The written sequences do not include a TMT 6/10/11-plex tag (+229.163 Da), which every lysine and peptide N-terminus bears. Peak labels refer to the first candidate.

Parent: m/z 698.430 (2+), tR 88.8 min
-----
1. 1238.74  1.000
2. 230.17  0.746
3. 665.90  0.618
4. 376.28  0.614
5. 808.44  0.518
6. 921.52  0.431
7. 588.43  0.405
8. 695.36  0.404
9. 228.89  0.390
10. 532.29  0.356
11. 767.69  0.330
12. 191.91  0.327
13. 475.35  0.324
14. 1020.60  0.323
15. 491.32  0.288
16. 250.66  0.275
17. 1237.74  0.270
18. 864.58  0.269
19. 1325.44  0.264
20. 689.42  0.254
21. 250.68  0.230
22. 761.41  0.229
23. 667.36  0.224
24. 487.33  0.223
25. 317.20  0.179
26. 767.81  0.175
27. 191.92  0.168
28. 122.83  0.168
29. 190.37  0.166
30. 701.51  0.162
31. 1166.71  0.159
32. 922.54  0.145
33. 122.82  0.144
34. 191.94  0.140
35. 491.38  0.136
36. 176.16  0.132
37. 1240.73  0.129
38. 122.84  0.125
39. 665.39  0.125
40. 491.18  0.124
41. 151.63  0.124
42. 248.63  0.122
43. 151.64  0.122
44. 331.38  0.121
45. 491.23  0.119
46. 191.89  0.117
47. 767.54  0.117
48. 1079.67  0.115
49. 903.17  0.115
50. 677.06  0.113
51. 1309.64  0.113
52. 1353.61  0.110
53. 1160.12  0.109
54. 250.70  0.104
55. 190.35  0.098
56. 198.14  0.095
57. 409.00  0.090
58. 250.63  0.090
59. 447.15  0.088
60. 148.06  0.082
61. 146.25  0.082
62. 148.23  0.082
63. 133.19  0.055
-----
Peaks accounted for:
y1+: 376.28
y2+: 475.35
y3+: 588.43
y4+: 701.51
y5+: 864.58
y7+: 1079.67
b1+: 317.20
b3+: 532.29
b4+: 695.36
b5+: 808.44
b6+: 921.52
b7+: 1020.60
a4+: 667.36
prec-H2O++: 689.42
cleaved tag: 230.17
ID: SSQYILVK
Confidence: strong, 90%
Mods: only the fixed ones | Monoisotopic mass: 1394.8539 Da | Observed mass: 1394.845 Da | Residues whose order the peaks leave open: S2-Q3

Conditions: This sample is of Lacticaseibacillus rhamnosus origin. Enzyme: trypsin. Fragment ions were generated by HCD.